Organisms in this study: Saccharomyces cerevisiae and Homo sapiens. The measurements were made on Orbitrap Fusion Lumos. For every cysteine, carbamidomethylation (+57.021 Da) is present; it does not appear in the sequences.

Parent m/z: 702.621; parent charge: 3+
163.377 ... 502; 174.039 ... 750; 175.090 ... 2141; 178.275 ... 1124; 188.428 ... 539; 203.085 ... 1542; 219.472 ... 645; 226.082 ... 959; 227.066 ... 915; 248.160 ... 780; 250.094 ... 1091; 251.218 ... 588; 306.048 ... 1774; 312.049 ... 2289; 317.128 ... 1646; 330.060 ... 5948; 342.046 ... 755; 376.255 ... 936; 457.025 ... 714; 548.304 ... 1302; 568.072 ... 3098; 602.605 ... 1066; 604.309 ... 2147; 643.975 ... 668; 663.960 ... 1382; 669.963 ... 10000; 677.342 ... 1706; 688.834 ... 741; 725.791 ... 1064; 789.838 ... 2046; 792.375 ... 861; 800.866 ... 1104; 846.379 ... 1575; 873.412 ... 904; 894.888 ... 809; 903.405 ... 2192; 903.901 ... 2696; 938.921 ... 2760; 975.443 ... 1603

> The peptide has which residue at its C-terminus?
K (lysine).

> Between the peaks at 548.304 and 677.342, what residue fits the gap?
With a residue mass of 129.043, glutamate (E) matches the gap of 129.038.

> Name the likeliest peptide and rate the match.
{"MANLKADECGS[Phospho]GDEGDKTK": "confident"}

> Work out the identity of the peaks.
175.09 -> a(2) | 203.09 -> b(2) | 248.16 -> y(2) | 317.13 -> b(3) | 376.26 -> y(3) | 548.30 -> y(5) | 669.96 -> prec-H3PO4+++ | 677.34 -> y(6) | 725.79 -> y(14)-H3PO4++ | 789.84 -> y(15)-H3PO4++ | 792.38 -> y(7) | 846.38 -> y(16)-H3PO4++ | 873.41 -> b(8) | 903.41 -> y(17)-H3PO4++ | 903.90 -> y(17)-H3PO4++ iso1 | 938.92 -> y(18)-H3PO4++ | 975.44 -> y(10)-H3PO4

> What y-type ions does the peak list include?
y2, y3, y5, y6 and y7.

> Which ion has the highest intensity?
At m/z 669.963 the ion is prec-H3PO4+++, which denotes the whole peptide after loss of phosphoric acid.

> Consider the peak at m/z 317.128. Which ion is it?
For m/z 317.128, the assignment is b(3): the first 3 residues (MAN), charge 1+.